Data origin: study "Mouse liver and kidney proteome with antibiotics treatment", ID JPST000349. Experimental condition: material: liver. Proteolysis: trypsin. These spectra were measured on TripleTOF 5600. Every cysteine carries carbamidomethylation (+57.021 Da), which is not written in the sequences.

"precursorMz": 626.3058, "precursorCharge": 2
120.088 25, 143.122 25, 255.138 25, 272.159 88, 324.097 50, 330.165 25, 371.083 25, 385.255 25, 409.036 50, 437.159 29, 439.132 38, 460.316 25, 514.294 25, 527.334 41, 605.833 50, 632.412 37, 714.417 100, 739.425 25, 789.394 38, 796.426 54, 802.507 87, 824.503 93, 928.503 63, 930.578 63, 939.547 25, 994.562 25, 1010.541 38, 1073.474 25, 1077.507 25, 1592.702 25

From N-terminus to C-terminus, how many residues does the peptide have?
10 residues.

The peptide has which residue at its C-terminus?
Residue: arginine (R).

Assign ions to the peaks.
385.255 (y3 +IPR) | 514.294 (y4 +E) | 714.417 (y6 +TV) | 928.503 (y8 +DV) | 324.097 (b2 +YC) | 439.132 (b3 +D) | 1077.507 (b9) | 330.165 (internal-TVE)

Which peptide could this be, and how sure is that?
YCDVTVEIPR
Confidence: 99%

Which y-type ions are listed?
y3, y4, y6 and y8.